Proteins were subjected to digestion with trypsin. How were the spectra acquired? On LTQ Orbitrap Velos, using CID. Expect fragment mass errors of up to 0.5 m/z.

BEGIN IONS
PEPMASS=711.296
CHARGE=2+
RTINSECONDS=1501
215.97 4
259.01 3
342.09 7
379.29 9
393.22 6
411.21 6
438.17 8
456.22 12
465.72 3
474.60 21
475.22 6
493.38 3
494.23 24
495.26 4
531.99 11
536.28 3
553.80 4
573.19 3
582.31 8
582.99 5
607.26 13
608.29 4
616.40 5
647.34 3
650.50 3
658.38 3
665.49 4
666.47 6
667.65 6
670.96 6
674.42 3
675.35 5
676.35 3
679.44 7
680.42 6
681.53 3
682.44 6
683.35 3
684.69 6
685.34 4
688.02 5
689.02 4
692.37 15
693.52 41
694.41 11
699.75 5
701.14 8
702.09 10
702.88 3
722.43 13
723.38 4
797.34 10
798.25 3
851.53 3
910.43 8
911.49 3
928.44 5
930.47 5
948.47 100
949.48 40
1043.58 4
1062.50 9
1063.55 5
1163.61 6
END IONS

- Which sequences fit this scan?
  EETNPEDIDGM[Oxidation]R
Estimated confidence: very high
Alternative assignments: none

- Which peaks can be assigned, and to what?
  y(8) (948.47) | y(8) isotope (949.48) | y(4) (494.23) | y(8) 2+ (474.60) | y(5) (607.26) | y(6) (722.43) | b(4)-H2O (456.22) | y(9) 2+ (531.99) | b(7)-H2O (797.34) | precursor-H2O 2+ (702.09) | y(3) (379.29) | y(9) (1062.50) | y(10) 2+ (582.31) | b(8)-H2O (910.43) | y(10) (1163.61) | b(6)-H2O (682.44) | b(8) (928.44) | y(8)-H2O (930.47) | y(9) isotope (1063.55) | y(6) isotope (723.38) | y(4) isotope (495.26) | b(9) (1043.58) | y(5) isotope (608.29) | y(7) (851.53)

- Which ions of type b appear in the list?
  b8 and b9.

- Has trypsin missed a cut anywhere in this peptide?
  No, none.

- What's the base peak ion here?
  At m/z 948.47: y(8), corresponding to the last 8 residues (PEDIDGMR), charge 1+.